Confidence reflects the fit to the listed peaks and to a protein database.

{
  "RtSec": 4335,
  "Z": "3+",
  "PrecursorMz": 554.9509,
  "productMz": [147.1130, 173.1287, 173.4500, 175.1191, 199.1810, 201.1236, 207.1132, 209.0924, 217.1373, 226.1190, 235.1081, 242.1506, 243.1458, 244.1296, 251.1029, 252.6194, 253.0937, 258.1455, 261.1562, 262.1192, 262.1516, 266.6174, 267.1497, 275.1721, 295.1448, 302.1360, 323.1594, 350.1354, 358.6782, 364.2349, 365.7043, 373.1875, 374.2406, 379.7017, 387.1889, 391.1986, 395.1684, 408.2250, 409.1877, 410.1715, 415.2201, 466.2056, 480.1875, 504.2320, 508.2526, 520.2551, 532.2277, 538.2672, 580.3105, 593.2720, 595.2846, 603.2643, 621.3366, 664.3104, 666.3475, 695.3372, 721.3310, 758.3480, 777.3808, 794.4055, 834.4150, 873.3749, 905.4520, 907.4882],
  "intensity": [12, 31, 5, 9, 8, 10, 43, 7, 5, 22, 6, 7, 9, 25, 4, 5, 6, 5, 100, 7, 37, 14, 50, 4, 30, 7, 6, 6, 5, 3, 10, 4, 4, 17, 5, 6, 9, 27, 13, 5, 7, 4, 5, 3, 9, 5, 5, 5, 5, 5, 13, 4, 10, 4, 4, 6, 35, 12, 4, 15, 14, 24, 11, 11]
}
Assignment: ILHDAAHAIGAICDSR (secure, 99%)
PTMs: none; Chemical formula: C70H115N23O22S; Error: +0.1 ppm; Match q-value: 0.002; From protein: UDP-4-keto-6-deoxy-N-acetylglucosamine 4-aminotransferase (pseC, D5RFF7); Protein's organism: Fusobacterium nucleatum; Order not fixed by the main ion series: I1-H3, D4-A6, C13-D14
Explained peaks: 175.1191: y(1) | 199.1810: a(2) | 242.1506: AIG internal | 262.1516: y(2) | 364.2349: b(3) | 379.7017: b(7)^2+ | 395.1684: HDAA internal | 415.2201: b(8)^2+ | 480.1875: y(4) | 593.2720: y(5) | 621.3366: b(6) | 664.3104: y(6) | 721.3310: y(7) | 834.4150: y(8) | 905.4520: y(9)

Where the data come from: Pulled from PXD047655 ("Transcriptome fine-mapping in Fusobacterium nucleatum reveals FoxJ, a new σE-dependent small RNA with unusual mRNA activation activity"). The sample was sourced from Fusobacterium nucleatum subsp. nucleatum ATCC 23726. Sample conditions: strain: ATCC 23726; material: cells; genome: NZ_CP028109.1. Enzyme: trypsin. Instrument: Orbitrap Fusion (fragmentation by HCD).